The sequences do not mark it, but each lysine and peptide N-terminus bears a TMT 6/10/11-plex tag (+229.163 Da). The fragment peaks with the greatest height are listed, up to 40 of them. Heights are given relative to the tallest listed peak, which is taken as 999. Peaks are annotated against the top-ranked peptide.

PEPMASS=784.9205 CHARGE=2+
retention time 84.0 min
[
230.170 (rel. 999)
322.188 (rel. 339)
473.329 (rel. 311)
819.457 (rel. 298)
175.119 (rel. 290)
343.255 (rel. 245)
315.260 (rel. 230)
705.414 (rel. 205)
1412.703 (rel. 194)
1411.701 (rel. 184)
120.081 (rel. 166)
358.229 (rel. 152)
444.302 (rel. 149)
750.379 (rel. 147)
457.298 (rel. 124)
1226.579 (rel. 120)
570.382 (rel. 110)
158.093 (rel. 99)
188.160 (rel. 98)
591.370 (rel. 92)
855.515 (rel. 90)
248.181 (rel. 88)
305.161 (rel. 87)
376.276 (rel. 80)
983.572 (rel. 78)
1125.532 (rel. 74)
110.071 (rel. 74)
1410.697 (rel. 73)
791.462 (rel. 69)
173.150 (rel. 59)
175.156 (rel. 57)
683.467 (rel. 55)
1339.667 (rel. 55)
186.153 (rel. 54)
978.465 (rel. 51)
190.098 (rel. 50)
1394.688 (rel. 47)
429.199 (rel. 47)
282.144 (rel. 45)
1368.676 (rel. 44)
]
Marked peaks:
  175.119 y1 +R
  322.188 y2 +F
  750.379 y6
  978.465 y8 +NN
  1125.532 y9 +F
  1226.579 y10 +T
  343.255 b1 +L
  444.302 b2 +T
  591.370 b3 +F
  705.414 b4 +N
  819.457 b5 +N
  158.093 y1-NH3
  305.161 y2-NH3
  315.260 a1
  791.462 a5
  429.199 internal-PTTE
  120.081 imm(F)
  230.170 whole tag
Best hit: LTFNNPTTEFR
Assignment confidence: 99%
Chemical formula: C68[13C]4H110N17[15N]O21; Mass error: +4.3 ppm; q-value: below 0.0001; Source protein: Protein ENL (MLLT1, Q03111); Position in protein: 122-132; Species: Homo sapiens; Precursor neutral mass: 1567.826 Da; Order not shown by the fragments: P6-E9

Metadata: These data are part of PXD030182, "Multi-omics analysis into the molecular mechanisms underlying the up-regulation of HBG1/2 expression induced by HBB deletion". The biological material was derived from Homo sapiens. The study asks how homozygous knockout of HBB in the human erythroid progenitor cell line HUDEP2 leads to up-regulation of HBG1/2 (fetal globin). Wild-type and HBB-knockout cells (three biological replicates each) were compared by ATAC-seq, RNA-seq, TMT-labelled proteomics and TiO2-enriched phosphoproteomics. Conditions of this sample: strain: HUDEP2; material: cells; mixed conditions: wild type and HBB knockout. Enzyme: trypsin. Mass spectrometer LTQ Orbitrap, fragmentation HCD.